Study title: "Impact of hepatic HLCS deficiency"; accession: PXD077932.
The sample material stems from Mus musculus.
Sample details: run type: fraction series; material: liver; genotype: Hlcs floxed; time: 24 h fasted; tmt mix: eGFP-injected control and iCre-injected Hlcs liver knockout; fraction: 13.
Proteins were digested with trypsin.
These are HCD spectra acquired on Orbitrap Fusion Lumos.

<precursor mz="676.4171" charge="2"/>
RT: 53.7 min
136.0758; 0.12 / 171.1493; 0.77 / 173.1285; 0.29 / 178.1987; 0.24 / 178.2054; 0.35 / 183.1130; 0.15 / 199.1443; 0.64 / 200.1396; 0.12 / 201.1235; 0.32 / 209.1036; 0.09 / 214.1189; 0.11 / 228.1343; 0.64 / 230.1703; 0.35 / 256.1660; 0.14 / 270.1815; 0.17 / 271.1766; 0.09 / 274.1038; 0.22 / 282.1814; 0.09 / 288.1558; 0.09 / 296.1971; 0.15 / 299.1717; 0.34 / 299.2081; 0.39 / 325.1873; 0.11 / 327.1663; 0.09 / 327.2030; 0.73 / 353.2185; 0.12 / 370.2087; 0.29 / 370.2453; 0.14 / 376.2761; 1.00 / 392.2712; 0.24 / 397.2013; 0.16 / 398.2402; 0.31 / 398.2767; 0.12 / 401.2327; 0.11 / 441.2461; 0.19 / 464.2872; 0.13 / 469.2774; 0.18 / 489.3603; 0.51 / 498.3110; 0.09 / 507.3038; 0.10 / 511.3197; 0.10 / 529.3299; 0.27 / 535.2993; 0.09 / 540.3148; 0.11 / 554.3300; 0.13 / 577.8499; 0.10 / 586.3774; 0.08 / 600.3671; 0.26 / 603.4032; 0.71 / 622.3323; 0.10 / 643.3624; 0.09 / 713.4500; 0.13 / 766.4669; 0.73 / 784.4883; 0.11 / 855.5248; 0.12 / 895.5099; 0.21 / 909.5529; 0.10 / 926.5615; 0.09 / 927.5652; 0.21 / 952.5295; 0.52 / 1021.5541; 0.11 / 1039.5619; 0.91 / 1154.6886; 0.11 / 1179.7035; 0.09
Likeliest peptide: VVAGVATALGHK[+229.1629] - 98%
PTMs: a TMT 6/10/11-plex tag on K12
Calculated monoisotopic mass: 1350.8186 Da
Mass error: +0.8 ppm
Protein match: Beta-globin (Hbbt1, A8DUP7)
Protein positions: 134-145
Residues whose order the peaks leave open: T7-H11
Ions assigned:
136.0758; 0.12 = unassigned / 171.1493; 0.77 = a2+ / 173.1285; 0.29 = unassigned / 178.1987; 0.24 = unassigned / 178.2054; 0.35 = unassigned / 183.1130; 0.15 = unassigned / 199.1443; 0.64 = b2+ / 200.1396; 0.12 = unassigned / 201.1235; 0.32 = unassigned / 209.1036; 0.09 = unassigned / 214.1189; 0.11 = unassigned / 228.1343; 0.64 = internal VAG / 230.1703; 0.35 = tag ion / 256.1660; 0.14 = unassigned / 270.1815; 0.17 = b3+ / 271.1766; 0.09 = unassigned / 274.1038; 0.22 = unassigned / 282.1814; 0.09 = unassigned / 288.1558; 0.09 = unassigned / 296.1971; 0.15 = unassigned / 299.1717; 0.34 = internal AGVA / 299.2081; 0.39 = a4+ / 325.1873; 0.11 = unassigned / 327.1663; 0.09 = unassigned / 327.2030; 0.73 = b4+ / 353.2185; 0.12 = unassigned / 370.2087; 0.29 = unassigned / 370.2453; 0.14 = unassigned / 376.2761; 1.00 = y1+ / 392.2712; 0.24 = unassigned / 397.2013; 0.16 = unassigned / 398.2402; 0.31 = unassigned / 398.2767; 0.12 = unassigned / 401.2327; 0.11 = unassigned / 441.2461; 0.19 = unassigned / 464.2872; 0.13 = unassigned / 469.2774; 0.18 = unassigned / 489.3603; 0.51 = unassigned / 498.3110; 0.09 = unassigned / 507.3038; 0.10 = unassigned / 511.3197; 0.10 = unassigned / 529.3299; 0.27 = unassigned / 535.2993; 0.09 = unassigned / 540.3148; 0.11 = unassigned / 554.3300; 0.13 = unassigned / 577.8499; 0.10 = unassigned / 586.3774; 0.08 = unassigned / 600.3671; 0.26 = unassigned / 603.4032; 0.71 = unassigned / 622.3323; 0.10 = unassigned / 643.3624; 0.09 = unassigned / 713.4500; 0.13 = unassigned / 766.4669; 0.73 = unassigned / 784.4883; 0.11 = unassigned / 855.5248; 0.12 = y6+ / 895.5099; 0.21 = unassigned / 909.5529; 0.10 = unassigned / 926.5615; 0.09 = y7+ / 927.5652; 0.21 = unassigned / 952.5295; 0.52 = unassigned / 1021.5541; 0.11 = unassigned / 1039.5619; 0.91 = unassigned / 1154.6886; 0.11 = unassigned / 1179.7035; 0.09 = unassigned